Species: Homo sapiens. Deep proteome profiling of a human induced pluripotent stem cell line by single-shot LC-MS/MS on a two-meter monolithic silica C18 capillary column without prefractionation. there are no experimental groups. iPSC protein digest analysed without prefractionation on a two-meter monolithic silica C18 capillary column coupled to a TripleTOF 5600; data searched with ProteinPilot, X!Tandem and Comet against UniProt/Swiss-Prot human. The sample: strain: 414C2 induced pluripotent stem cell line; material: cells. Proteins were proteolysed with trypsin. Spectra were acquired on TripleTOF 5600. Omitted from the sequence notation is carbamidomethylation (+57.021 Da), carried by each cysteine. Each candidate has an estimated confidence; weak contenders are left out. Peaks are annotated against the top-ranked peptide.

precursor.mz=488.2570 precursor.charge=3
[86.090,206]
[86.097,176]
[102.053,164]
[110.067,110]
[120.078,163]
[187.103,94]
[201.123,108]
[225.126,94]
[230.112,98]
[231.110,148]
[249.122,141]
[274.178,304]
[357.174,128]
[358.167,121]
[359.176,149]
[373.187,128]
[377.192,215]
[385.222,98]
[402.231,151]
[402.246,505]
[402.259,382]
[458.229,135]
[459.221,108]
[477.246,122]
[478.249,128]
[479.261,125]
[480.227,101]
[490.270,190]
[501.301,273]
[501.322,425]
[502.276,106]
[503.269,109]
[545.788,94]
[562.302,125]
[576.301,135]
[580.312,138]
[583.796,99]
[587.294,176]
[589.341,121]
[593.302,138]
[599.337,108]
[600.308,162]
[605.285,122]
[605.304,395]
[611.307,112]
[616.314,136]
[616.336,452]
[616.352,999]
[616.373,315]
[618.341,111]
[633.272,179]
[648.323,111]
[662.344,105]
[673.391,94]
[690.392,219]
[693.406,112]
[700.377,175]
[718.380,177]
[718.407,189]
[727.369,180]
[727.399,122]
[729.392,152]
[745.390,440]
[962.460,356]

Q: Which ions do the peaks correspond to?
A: y3+ at 402.25 | y4+ at 501.32 | y5+ at 616.34 | y6+ at 745.39 | b2+ at 249.12 | b4+ at 490.27 | b5+ at 605.29 | b6+ at 718.38 | b8+ at 962.46 | y3-NH3+ at 385.22 | y6-H2O+ at 727.37 | y8-H2O++ at 478.25 | b2-H2O+ at 231.11 | b3-H2O+ at 359.18 | b5-H2O+ at 587.29 | b6-H2O+ at 700.38 | int TQLD at 458.23 | imm L/I at 86.10 | imm F at 120.08

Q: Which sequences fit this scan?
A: FTQLDLEDVQVR
Certainty: 99%

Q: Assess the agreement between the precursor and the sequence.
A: Computed m/z 488.2561, giving +1.9 ppm error.

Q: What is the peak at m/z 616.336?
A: m/z 616.336 is identified as y5+, representing the last 5 residues (DVQVR), charge 1+.